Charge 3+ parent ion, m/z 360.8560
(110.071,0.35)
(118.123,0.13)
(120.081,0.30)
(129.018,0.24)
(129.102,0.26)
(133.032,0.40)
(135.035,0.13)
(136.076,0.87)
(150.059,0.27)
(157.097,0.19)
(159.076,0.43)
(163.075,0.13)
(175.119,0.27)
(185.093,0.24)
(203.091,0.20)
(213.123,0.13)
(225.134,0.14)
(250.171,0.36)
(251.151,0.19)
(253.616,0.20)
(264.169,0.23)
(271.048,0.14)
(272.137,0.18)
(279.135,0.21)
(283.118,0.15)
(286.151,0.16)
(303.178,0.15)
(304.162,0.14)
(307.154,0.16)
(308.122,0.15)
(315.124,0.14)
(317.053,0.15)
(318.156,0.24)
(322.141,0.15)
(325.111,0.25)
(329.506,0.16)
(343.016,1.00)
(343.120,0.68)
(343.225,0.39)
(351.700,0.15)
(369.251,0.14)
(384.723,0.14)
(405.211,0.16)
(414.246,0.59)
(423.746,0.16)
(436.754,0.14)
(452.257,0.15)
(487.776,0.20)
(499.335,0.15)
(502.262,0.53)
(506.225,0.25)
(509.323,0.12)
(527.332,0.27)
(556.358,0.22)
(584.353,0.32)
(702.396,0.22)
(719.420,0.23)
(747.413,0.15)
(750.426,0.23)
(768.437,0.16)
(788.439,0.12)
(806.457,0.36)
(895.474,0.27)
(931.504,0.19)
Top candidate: REKLPSYGM
Posterior probability: 0.90
Could also be: nothing close
Modifications: none
Chemical formula: C47H77N13O14S
Cleavages seen: 4 of 8
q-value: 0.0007
Protein: ATP-dependent DNA/RNA helicase DHX36 (DHX36, Q9H2U1)
Residues: 204-212
Taxon: Homo sapiens
Annotation: {"y1": 150.059, "b2": 286.151, "b3": 414.246, "b4": 527.332, "b4++": 264.169, "b8": 931.504, "b4-H2O": 509.323, "a4": 499.335, "immonium Y": 136.076}

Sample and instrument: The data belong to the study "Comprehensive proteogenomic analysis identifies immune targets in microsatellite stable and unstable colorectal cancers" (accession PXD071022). The analysed material came from Homo sapiens. The sample: material: primary tumor tissue (colon); clinical group: colorectal adenocarcinoma; extract: HLA class I peptides (W6/32 immunoprecipitation). No protease was used to prepare these peptides. The mass spectrometer was Orbitrap Ascend.